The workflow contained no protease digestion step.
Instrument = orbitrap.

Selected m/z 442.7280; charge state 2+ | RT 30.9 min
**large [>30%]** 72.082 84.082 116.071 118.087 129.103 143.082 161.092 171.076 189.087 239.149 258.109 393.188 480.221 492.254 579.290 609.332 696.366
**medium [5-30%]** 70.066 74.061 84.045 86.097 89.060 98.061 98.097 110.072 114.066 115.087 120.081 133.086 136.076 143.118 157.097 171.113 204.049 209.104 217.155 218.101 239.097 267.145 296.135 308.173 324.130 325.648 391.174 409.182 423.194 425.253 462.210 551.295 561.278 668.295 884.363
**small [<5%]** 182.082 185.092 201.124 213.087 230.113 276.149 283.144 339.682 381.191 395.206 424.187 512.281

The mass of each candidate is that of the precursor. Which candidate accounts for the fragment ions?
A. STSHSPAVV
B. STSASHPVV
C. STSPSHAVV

It is C, STSPSHAVV. Count of matched b and y ions: 6 for A, 6 for B and 8 for C.

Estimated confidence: 0.99
Labelled peaks:
70.066 → immonium P
72.082 → immonium V
74.061 → immonium T
110.072 → immonium H
118.087 → y1
143.118 → internal AV-CO
157.097 → internal SP-CO
161.092 → a2
171.076 → b2-H2O
171.113 → internal AV
185.092 → internal SP
189.087 → b2
209.104 → internal HA
217.155 → y2
258.109 → b3-H2O
296.135 → internal SHA
308.173 → internal HAV
325.648 → b7-H2O^2
339.682 → y7-H2O^2
393.188 → internal PSHA
395.206 → internal SHAV
409.182 → internal SPSH
425.253 → y4
492.254 → internal PSHAV
512.281 → y5
609.332 → y6
668.295 → b7
696.366 → y7